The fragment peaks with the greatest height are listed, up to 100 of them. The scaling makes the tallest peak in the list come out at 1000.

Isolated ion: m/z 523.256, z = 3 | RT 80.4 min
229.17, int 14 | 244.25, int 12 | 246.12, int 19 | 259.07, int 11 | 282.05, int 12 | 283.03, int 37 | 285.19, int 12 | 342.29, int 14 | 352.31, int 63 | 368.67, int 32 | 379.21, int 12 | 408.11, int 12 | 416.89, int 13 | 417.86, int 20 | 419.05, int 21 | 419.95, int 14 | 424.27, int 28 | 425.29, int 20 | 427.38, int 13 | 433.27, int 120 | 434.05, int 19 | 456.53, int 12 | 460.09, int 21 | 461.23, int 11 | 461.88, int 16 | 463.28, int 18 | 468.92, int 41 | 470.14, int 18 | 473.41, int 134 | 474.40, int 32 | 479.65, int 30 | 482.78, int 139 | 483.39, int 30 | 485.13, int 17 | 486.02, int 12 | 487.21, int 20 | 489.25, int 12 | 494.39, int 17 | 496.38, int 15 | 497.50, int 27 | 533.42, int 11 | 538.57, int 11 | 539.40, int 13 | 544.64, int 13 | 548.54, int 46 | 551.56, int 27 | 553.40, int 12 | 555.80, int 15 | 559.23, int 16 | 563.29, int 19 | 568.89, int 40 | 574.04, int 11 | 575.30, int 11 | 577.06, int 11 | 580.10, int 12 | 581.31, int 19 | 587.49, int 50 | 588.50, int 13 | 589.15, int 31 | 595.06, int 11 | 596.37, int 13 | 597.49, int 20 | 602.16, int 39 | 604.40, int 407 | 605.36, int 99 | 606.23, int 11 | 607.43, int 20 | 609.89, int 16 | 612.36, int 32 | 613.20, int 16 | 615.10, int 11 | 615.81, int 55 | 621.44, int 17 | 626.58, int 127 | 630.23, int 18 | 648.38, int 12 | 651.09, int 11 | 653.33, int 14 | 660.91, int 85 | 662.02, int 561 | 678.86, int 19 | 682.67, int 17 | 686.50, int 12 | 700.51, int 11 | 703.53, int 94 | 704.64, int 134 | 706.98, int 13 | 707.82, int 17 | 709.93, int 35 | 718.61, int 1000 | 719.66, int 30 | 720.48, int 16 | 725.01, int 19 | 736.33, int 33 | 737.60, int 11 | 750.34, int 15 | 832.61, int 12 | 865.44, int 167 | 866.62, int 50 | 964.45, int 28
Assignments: 473.41 (y4); 604.40 (y5 +M); 703.53 (y6 +V); 352.31 (y6++); 736.33 (b7); 368.67 (b7++); 865.44 (b8 +E); 433.27 (b8++); 964.45 (b9 +V); 482.78 (b9++); 548.54 (b10++ +M); 626.58 (b11++ +R); 662.02 (b12++ +A); 718.61 (b13++ +L); 474.40 (y4 iso1); 605.36 (y5 iso1); 866.62 (b8 iso1)
Assignment: DPHVSAEEVMRALN
Confidence: 99%
Also possible: none in contention
Calculated mass: 1566.7460 Da
Backbone bonds with an ion: 7 of 13
Residues whose order the peaks leave open: D1-E7

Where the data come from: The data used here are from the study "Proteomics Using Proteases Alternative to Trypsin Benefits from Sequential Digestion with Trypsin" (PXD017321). Sampled organism(s): Schizosaccharomyces pombe OY26. Mass spectrometer LTQ Orbitrap Elite, fragmentation CID. MS2 resolution: low (0.5 m/z tolerance).